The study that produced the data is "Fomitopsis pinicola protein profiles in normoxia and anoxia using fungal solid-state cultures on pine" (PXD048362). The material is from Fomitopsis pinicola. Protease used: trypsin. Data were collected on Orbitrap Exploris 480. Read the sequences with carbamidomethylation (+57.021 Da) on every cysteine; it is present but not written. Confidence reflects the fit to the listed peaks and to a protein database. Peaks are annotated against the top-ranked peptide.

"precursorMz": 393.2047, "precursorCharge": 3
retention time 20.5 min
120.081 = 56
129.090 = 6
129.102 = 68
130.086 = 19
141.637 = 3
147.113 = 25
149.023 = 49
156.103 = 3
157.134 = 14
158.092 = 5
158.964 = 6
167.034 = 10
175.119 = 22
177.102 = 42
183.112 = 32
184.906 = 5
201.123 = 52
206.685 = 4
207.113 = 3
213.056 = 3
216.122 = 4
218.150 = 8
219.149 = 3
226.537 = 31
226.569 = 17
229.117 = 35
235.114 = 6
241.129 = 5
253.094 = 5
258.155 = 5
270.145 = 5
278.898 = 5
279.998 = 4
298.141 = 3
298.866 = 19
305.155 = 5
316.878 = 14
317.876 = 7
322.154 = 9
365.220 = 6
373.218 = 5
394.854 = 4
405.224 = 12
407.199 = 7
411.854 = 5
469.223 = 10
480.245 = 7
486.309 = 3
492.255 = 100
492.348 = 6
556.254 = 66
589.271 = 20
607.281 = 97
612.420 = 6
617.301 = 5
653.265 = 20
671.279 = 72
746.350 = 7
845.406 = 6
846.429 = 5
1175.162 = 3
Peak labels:
| m/z | ion |
|---|---|
| 120.081 | immonium F |
| 129.102 | y1-H2O |
| 130.086 | y1-NH3 |
| 147.113 | y1 |
| 158.092 | b3-H2O++ |
| 177.102 | a2 |
| 183.112 | y3++ |
| 201.123 | y2-NH3 |
| 218.150 | y2 |
| 365.220 | y3 |
| 407.199 | b7++ |
| 480.245 | y4 |
| 617.301 | y5 |
| 746.350 | y6 |
| 845.406 | y7 |
Assignment: GFKVEHDFAK
Probability: 99%
Modifications: none; Chemical formula: C55H80N14O15; Monoisotopic mass: 1176.5928 Da; Bonds covered: 7 of 9; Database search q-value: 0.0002